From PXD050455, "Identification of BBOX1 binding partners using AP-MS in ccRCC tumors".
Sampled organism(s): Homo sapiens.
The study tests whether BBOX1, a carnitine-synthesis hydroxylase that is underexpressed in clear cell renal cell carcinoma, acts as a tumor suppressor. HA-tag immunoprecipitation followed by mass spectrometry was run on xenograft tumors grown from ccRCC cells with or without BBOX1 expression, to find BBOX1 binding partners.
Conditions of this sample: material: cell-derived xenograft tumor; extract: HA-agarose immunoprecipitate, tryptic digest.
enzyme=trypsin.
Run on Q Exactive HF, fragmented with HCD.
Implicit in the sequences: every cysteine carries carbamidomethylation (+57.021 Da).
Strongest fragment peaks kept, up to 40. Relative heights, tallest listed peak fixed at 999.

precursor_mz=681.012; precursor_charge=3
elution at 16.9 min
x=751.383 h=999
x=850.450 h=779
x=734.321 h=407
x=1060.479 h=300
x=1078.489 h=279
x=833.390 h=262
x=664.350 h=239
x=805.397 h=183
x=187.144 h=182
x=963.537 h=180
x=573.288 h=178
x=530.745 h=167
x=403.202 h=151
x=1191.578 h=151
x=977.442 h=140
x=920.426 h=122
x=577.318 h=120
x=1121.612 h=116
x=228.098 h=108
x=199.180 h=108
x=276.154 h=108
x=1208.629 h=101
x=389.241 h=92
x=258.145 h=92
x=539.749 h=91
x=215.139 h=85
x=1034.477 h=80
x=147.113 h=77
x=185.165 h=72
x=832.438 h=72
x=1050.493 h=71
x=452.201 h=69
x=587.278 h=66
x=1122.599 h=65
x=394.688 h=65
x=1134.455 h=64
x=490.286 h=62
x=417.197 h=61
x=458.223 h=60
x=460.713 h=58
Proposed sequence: YNRDANVSGTLVSSSTLEK (99%)
PTMs: none
Chemical formula: C85H141N25O33
Monoisotopic mass: 2040.0124 Da
Intensity explained: 85%
Backbone bonds with an ion: 13 of 18
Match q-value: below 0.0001
From protein: PRKC apoptosis WT1 regulator protein (PAWR, Q96IZ0)
Explained peaks: 751.383 y7; 850.450 y8; 734.321 b6; 1060.479 b10-H2O; 1078.489 b10; 833.390 b7; 664.350 y6; 805.397 a7; 187.144 int. TL-CO; 963.537 y9; 530.745 b10-H2O^2; 1191.578 b11; 977.442 b9; 920.426 b8; 577.318 y5; 1121.612 y11; 276.154 y2; 1208.629 y12; 389.241 y3; 258.145 y2-H2O; 539.749 b10^2; 215.139 int. TL; 147.113 y1; 832.438 y8-H2O; 1050.493 a10; 452.201 b8-NH3^2; 490.286 y4; 417.197 b7^2; 460.713 b8^2